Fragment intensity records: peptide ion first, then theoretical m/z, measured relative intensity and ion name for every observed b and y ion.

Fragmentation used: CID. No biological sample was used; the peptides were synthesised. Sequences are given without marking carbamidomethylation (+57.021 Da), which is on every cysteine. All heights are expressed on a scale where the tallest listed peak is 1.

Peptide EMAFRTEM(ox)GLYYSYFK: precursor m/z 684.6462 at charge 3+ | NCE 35
(261.090, 0.03) b2
(272.642, 0.01) y4++
(294.181, 0.03) y2
(354.174, 0.03) y5++
(368.676, 0.01) b6++
(433.197, 0.04) b7++
(435.705, 0.20) y6++
(457.245, 0.07) y3
(492.247, 0.03) y7++
(506.715, 0.03) b8++
(520.758, 0.03) y8++
(535.226, 0.05) b9++
(544.277, 0.15) y4
(591.768, 0.11) b10++
(594.276, 0.24) y9++
(635.297, 0.02) b5
(658.797, 0.04) y10++
(673.299, 0.26) b11++
(707.340, 0.54) y5
(709.321, 0.07) y11++
(736.345, 0.02) b6
(754.831, 0.02) b12++
(787.371, 0.15) y12++
(798.347, 0.02) b13++
(860.906, 0.13) y13++
(865.387, 0.02) b7
(870.403, 1.00) y6
(879.879, 0.02) b14++
(896.424, 0.32) y14++
(953.413, 0.03) b15++
(961.944, 0.02) y15++
(983.487, 0.06) y7
(1040.509, 0.13) y8
(1069.444, 0.02) b9
(1187.544, 0.02) y9

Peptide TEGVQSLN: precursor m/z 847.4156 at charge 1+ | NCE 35
(288.119, 0.05) b3
(387.187, 0.09) b4
(461.235, 0.25) y4
(515.246, 0.31) b5
(560.304, 0.03) y5
(602.278, 0.14) b6
(617.325, 0.16) y6
(715.362, 1.00) b7

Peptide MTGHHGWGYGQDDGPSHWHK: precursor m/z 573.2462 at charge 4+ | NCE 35
(203.108, 0.01) y4+++
(233.095, 0.05) b2
(284.172, 0.02) y2
(311.132, 0.02) b6++
(321.819, 0.01) y8+++
(343.145, 0.01) b9+++
(360.162, 0.01) y9+++
(396.201, 0.05) y6++
(404.171, 0.11) b7++
(404.838, 0.02) b11+++
(421.855, 0.02) y11+++
(424.712, 0.74) y7++
(427.176, 0.05) b4
(432.682, 0.05) b8++
(443.181, 0.01) b12+++
(470.251, 0.08) y3
(476.209, 0.07) y12+++
(481.523, 0.02) b13+++
(482.225, 0.25) y8++
(495.216, 0.07) y13+++
(500.530, 0.12) b14+++
(514.214, 0.16) b9++
(532.881, 0.08) b15+++
(539.739, 0.09) y9++
(542.725, 0.12) b10++
(557.243, 0.13) y14+++
(564.235, 1.00) b5
(603.768, 0.03) y10++
(607.310, 0.08) y4
(607.578, 0.05) b17+++
(621.256, 0.02) b6
(621.936, 0.07) y16+++
(632.279, 0.20) y11++
(664.267, 0.25) b12++
(667.623, 0.10) y17+++
(669.604, 0.08) b18+++
(686.630, 0.64) y18+++
(694.342, 0.03) y5
(713.810, 0.06) y12++
(715.291, 0.33) b19+++
(720.312, 0.92) y19+++
(721.781, 0.79) b13++
(742.321, 0.31) y13++
(750.292, 0.08) b14++
(791.395, 0.03) y6
(807.336, 0.05) b7
(835.361, 0.04) y14++
(842.334, 0.03) b16++
(848.416, 0.04) y7
(864.357, 0.13) b8
(910.863, 0.02) b17++
(932.401, 0.12) y16++
(1027.420, 0.02) b9
(1078.470, 0.01) y9

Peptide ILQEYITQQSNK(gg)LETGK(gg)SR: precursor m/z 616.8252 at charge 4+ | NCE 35
(227.175, 0.13) b2
(262.151, 0.04) y2
(281.159, 0.02) y4++
(331.683, 0.09) y5++
(355.234, 0.06) b3
(396.204, 0.02) y6++
(420.893, 0.01) y9+++
(449.904, 0.02) y10+++
(452.746, 0.03) y7++
(484.277, 0.05) b4
(492.590, 0.03) y11+++
(504.289, 0.06) y3
(535.276, 0.07) y12+++
(561.310, 0.18) y4
(568.959, 0.27) y13+++
(573.815, 0.04) y8++
(606.654, 0.07) y14+++
(630.836, 0.06) y9++
(647.340, 0.11) b5
(661.008, 0.19) y15+++
(662.358, 0.22) y5
(674.352, 0.19) y10++
(704.022, 0.31) y16+++
(735.050, 0.37) b17+++
(738.382, 0.17) y11++
(746.708, 1.00) y17+++
(760.424, 0.14) b6
(764.061, 0.01) b18+++
(780.904, 0.11) b12++
(784.403, 0.35) y18+++
(791.401, 0.12) y6
(802.411, 0.06) y12++
(837.446, 0.02) b13++
(852.935, 0.18) y13++
(861.472, 0.04) b7
(901.968, 0.01) b14++
(904.485, 0.02) y7
(909.477, 0.04) y14++
(989.530, 0.03) b8
(991.008, 0.03) y15++
(1055.530, 0.01) y16++

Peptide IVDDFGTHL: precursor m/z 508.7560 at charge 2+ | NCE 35
(213.160, 0.25) b2
(214.119, 0.02) y4++
(269.161, 0.02) y2
(328.187, 0.04) b3
(427.230, 0.09) y4
(443.214, 0.10) b4
(452.214, 0.02) y8++
(574.298, 0.07) y5
(590.282, 0.04) b5
(689.325, 0.07) y6
(804.352, 1.00) y7
(885.410, 0.01) b8
(903.421, 0.06) y8

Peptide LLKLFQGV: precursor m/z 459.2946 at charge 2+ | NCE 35
(175.108, 0.12) y2
(227.175, 0.29) b2
(303.166, 0.09) y3
(355.270, 0.09) b3
(372.244, 0.05) b6++
(400.755, 0.07) b7++
(450.235, 0.32) y4
(468.354, 0.05) b4
(563.319, 0.20) y5
(615.423, 0.11) b5
(691.414, 1.00) y6
(743.481, 0.29) b6
(800.503, 0.06) b7
(804.498, 0.06) y7

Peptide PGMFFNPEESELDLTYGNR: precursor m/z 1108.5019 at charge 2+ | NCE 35
(346.183, 0.04) y3
(433.190, 0.06) b4
(509.247, 0.16) y4
(540.770, 0.03) y9++
(580.259, 0.14) b5
(610.294, 0.21) y5
(648.807, 0.06) y11++
(694.302, 0.20) b6
(723.378, 0.42) y6
(761.855, 0.05) y13++
(791.354, 0.02) b7
(818.876, 0.02) y14++
(838.405, 0.20) y7
(892.410, 0.03) y15++
(920.397, 0.19) b8
(951.489, 0.17) y8
(965.945, 0.02) y16++
(1031.465, 0.04) y17++
(1049.440, 0.11) b9
(1059.975, 0.03) y18++
(1080.532, 0.16) y9
(1136.472, 0.03) b10
(1167.564, 0.23) y10
(1265.514, 0.05) b11
(1296.607, 0.09) y11
(1378.598, 0.06) b12
(1425.649, 0.08) y12
(1493.625, 0.21) b13
(1522.702, 1.00) y13
(1606.709, 0.07) b14
(1636.745, 0.29) y14
(1707.757, 0.04) b15
(1783.813, 0.11) y15
(1870.820, 0.01) b16
(1930.882, 0.03) y16